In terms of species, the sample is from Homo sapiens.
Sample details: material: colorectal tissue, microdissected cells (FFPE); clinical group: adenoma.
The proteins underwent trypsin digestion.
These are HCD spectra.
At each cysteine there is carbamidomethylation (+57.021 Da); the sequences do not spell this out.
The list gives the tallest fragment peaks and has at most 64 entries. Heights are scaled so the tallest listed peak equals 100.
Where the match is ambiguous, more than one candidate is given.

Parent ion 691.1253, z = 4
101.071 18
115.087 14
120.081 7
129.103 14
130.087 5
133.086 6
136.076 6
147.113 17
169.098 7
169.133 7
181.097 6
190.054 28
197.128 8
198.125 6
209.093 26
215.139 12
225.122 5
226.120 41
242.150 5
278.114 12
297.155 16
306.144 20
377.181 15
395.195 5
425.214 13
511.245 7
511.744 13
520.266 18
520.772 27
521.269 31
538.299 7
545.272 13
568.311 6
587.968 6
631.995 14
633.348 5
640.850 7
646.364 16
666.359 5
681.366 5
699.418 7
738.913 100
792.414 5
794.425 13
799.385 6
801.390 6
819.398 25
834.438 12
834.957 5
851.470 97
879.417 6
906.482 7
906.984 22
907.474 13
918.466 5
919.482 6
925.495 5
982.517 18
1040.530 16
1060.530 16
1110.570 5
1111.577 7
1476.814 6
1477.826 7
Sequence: EPPAPAQQLQPQPVAVQGPEPARVEK 90%
Theoretical neutral mass: 2760.4559 Da | Error: +5.9 ppm | Protein's organism: Homo sapiens | Neutral mass: 2760.472 Da
Marked peaks: 101.071 is Imm-Q, 129.103 is y1-H2O, 130.087 is y1-NH3, 147.113 is y1, 169.098 is internal-PA, 169.133 is internal-PV-CO, 197.128 is internal-PV, 198.125 is internal-QP-CO, 209.093 is b2-H2O, 226.120 is internal-QP, 242.150 is internal-QL, 297.155 is internal-PAQ, 306.144 is b3-H2O, 377.181 is b4-H2O, 395.195 is b4, 425.214 is internal-PAQQ, 538.299 is internal-PAQQL, 545.272 is b6-H2O, 640.850 is y12^2+, 666.359 is internal-PAQQLQ, 699.418 is y6, 738.913 is y14^2+, 794.425 is y15-NH3^2+, 801.390 is b8-H2O, 819.398 is b8, 851.470 is y16^2+, 906.482 is y17-H2O^2+, 906.984 is y17-NH3^2+, 925.495 is y8, 982.517 is y9, 1060.530 is b10, 1110.570 is y10, 1111.577 is y10 isotope, 1476.814 is y14, 1477.826 is y14 isotope